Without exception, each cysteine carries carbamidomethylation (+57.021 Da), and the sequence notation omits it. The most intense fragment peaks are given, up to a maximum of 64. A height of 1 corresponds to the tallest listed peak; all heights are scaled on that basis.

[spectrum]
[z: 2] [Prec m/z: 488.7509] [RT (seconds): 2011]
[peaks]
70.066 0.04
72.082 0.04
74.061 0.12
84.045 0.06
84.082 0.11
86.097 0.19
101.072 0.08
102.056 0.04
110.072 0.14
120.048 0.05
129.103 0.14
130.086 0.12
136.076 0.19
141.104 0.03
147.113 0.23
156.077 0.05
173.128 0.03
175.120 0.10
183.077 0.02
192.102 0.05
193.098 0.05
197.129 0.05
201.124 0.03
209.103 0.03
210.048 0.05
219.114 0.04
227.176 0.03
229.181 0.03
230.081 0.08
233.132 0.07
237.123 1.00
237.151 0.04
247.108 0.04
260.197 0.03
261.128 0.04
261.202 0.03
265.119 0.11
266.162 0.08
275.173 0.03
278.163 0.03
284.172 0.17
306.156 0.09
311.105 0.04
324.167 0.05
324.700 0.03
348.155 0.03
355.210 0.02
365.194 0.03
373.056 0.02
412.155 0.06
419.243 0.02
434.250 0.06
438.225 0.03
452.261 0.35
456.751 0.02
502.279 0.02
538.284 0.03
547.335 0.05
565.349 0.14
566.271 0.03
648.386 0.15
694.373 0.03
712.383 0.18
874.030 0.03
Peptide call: TYM(ox)LPAHK
Estimated confidence: 0.99
PTMs: oxidation on M3 | Chemical formula: C44H69N11O12S | Theoretical neutral mass: 975.4848 Da | Mass error: +2.5 ppm | Share of listed intensity explained: 74% | Bonds covered: 7 of 7 | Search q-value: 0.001 | Taxon: Caenorhabditis elegans | Measured neutral mass: 975.487 Da | Termini: one end was not made by the enzyme
Fragment ions: y1+ (147.113), y2+ (284.172), y3+ (355.210), y4+ (452.261), y5+ (565.349), y6+ (712.383), y7++ (438.225), b2+ (265.119), b3+ (412.155), y1-H2O+ (129.103), y1-NH3+ (130.086), y2-H2O+ (266.162), y4-H2O+ (434.250), y6-CH4SO+ (648.386), b2-H2O+ (247.108), b3-CH4SO+ (348.155), a1+ (74.061), a2+ (237.123), precursor-CH4SO++ (456.751), int. AH (209.103), int. M(ox)L-CO (233.132), int. M(ox)L (261.128), int. PAH (306.156), int. YM(ox) (311.105), int. LPAH (419.243), immonium P (70.066), immonium K-NH3 (84.082), immonium L/I (86.097), immonium H (110.072), immonium Y (136.076)

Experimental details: The study's record names Caenorhabditis elegans and Homo sapiens. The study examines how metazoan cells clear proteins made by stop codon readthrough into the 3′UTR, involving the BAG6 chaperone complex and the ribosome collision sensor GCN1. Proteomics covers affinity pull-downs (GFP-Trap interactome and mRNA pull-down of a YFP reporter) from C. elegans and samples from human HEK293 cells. Proteins were digested with trypsin. Mass spectrometer: Q Exactive HF. Fragmentation method: HCD.